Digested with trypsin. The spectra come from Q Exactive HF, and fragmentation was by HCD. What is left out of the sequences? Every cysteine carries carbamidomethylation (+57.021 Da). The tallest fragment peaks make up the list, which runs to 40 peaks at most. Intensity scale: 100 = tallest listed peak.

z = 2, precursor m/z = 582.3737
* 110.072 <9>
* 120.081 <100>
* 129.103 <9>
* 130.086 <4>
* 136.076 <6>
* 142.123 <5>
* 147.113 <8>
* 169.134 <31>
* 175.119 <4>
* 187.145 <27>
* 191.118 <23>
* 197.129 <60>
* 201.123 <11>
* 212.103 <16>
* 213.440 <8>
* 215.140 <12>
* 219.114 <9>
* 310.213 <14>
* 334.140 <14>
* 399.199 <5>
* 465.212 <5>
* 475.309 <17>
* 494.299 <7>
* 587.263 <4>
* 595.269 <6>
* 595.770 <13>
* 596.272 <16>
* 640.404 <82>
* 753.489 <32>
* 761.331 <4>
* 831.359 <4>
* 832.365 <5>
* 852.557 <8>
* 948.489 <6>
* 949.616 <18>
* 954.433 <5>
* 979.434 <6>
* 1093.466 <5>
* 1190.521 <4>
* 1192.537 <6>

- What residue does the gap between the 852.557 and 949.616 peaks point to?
  They sit 97.059 apart, and that matches proline (P) (residue mass 97.053).

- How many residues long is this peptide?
  It has 11 residues.

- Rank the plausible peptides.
  ITPVIPPSVIK (high)

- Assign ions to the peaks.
  640.404: y6+
197.129: b2-H2O+
753.489: y7+
187.145: a2+
949.616: y9+
475.309: y9++
310.213: int PVI
215.140: b2+
129.103: y1-H2O+
147.113: y1+
852.557: y8+
494.299: int PPSVI
130.086: y1-NH3+

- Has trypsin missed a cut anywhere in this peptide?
  No missed cleavages.